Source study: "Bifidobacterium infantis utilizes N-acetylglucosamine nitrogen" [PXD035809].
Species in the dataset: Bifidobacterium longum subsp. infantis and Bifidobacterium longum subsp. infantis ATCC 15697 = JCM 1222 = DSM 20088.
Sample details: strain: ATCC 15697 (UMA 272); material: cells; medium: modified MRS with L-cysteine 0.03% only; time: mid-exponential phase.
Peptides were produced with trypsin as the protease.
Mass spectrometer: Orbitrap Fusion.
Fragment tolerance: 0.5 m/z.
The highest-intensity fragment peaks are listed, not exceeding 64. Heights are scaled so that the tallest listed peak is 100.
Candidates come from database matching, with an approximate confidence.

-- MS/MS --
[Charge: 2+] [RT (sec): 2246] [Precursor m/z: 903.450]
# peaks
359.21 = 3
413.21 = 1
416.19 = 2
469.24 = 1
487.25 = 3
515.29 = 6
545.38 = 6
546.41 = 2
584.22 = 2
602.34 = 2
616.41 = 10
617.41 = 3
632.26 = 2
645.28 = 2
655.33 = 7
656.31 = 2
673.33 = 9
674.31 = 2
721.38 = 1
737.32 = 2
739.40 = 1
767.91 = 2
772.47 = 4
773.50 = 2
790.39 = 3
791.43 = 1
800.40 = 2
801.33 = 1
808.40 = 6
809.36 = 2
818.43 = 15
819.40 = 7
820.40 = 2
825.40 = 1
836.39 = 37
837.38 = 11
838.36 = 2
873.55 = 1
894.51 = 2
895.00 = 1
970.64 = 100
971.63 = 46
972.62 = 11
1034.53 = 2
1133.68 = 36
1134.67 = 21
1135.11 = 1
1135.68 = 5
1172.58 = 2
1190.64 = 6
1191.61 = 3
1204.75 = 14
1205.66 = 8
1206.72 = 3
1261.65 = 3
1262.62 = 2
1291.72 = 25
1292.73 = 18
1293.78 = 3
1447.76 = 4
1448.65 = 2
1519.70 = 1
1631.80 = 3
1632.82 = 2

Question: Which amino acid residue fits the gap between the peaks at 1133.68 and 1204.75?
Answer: Observed 71.07, residue mass 71.04, matched to alanine (A).

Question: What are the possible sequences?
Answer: GVDGWSAYPTGVAWALR
Conf.: 99%

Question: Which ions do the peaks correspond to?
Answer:
970.64: y9
971.63: y9 13C
836.39: b8
1133.68: y10
1291.72: y12
1134.67: y10 13C
1292.73: y12 13C
818.43: b8-H2O
1204.75: y11
837.38: b8 13C
616.41: y5
673.33: b7
1205.66: y11 13C
655.33: b7-H2O
515.29: b5
1190.64: b12
545.38: y4
808.40: a8
1447.76: b14
772.47: y7
1261.65: b13
617.41: y5 13C
1631.80: b16
359.21: y3
487.25: a5
1191.61: b12 13C
674.31: b7 13C
602.34: b6
1034.53: b10
1448.65: b14 13C
1262.62: b13 13C
645.28: a7
1172.58: b12-H2O
773.50: y7 13C
894.51: prec-H2O 2+
546.41: y4 13C
656.31: b7-H2O 13C

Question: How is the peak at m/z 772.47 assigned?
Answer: Identity of m/z 772.47: y7 - the last 7 residues (GVAWALR), charge 1+.

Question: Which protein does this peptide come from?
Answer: Galactokinase (Blon_2062, B7GUI0, Bifidobacterium longum), residues 99 to 115.

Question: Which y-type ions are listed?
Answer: y3, y4, y5, y7, y9, y10, y11 and y12.

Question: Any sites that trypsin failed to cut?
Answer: There are none.